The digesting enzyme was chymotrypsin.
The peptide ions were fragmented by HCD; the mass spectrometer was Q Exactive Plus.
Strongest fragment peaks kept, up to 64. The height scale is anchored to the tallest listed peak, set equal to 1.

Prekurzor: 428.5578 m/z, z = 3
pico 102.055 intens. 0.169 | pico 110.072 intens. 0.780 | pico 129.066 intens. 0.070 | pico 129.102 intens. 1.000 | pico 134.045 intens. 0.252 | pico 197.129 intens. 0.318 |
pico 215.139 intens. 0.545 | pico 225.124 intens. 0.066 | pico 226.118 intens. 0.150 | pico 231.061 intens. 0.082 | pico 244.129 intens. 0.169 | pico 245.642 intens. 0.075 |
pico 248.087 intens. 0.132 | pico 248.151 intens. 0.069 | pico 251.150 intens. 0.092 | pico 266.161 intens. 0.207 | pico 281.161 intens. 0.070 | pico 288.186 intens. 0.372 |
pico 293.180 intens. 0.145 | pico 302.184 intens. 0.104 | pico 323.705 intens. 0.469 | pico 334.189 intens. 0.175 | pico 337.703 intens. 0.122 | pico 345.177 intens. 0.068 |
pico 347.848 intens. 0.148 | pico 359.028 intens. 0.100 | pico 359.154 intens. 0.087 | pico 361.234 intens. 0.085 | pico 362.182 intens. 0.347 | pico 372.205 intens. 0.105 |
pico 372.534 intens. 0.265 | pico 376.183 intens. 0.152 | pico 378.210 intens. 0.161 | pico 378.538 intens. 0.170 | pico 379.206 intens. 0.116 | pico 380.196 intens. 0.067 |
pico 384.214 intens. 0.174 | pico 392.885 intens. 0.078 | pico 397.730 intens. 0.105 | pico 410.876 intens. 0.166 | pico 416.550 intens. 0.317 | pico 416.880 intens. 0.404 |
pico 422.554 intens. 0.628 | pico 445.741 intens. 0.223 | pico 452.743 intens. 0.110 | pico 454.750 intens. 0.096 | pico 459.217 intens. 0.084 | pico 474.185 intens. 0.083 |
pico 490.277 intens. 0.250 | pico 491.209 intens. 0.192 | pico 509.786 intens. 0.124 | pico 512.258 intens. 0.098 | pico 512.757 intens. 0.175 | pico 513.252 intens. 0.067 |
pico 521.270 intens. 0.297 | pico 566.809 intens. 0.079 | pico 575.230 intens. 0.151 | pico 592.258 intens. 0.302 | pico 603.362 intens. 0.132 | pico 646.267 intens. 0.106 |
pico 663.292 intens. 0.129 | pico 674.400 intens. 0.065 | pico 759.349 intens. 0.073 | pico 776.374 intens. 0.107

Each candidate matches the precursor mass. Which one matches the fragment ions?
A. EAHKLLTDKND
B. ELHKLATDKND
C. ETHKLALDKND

B, sequence ELHKLATDKND.

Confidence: very strong, 99%
Annotation:
mz,ion
134.045,y1+
248.087,y2+
376.183,y3+
491.209,y4+
592.258,y5+
663.292,y6+
776.374,y7+
452.743,y8++
521.270,y9++
347.848,y9+++
380.196,b3+
454.750,b8++
231.061,y2-NH3+
359.154,y3-NH3+
474.185,y4-NH3+
575.230,y5-NH3+
646.267,y6-NH3+
759.349,y7-NH3+
512.258,y9-H2O++
512.757,y9-NH3++
225.124,b2-H2O+
362.182,b3-H2O+
490.277,b4-H2O+
245.642,b4-H2O++
603.362,b5-H2O+
302.184,b5-H2O++
674.400,b6-H2O+
337.703,b6-H2O++
445.741,b8-H2O++
509.786,b9-H2O++
566.809,b10-H2O++
102.055,a1+
215.139,a2+
422.554,parent-H2O+++
244.129,internal DK
251.150,internal LH
266.161,internal HK
345.177,internal TDK
459.217,internal TDKN
110.072,immonium H